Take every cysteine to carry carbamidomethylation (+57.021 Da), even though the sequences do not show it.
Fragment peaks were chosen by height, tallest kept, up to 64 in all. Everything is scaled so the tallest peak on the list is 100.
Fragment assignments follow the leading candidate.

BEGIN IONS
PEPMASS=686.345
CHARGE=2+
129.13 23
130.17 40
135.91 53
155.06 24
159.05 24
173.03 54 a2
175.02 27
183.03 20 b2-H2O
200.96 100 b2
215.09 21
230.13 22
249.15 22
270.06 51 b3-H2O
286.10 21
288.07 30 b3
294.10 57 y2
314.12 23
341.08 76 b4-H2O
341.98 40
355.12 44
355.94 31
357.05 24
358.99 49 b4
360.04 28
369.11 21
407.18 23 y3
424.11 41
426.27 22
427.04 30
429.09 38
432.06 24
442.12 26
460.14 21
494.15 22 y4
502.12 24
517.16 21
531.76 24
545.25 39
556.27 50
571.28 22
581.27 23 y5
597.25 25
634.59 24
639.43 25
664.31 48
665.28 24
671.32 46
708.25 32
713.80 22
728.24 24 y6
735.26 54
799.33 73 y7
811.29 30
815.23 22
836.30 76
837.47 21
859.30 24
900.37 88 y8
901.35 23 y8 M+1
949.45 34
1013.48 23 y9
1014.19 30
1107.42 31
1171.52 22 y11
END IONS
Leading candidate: AESALTAFSSIM[Oxidation]K [0.99]
PTMs: oxidation on M12
Bond coverage: 10 of 12
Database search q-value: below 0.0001
Protein match: Spermatogenesis-associated protein 20-like TRX domain-containing protein (Tery_0863, Q117Q5)
Taxon: Trichodesmium erythraeum
Precursor neutral mass: 1370.675 Da
Stretches of unproven order: A1-E2, M12-K13

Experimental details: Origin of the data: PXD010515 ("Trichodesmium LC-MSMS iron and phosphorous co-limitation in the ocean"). Material from Trichodesmium erythraeum IMS101 was analysed. The protease here was trypsin. The spectra were recorded on Orbitrap Fusion. Expect fragment mass errors of up to 0.5 m/z.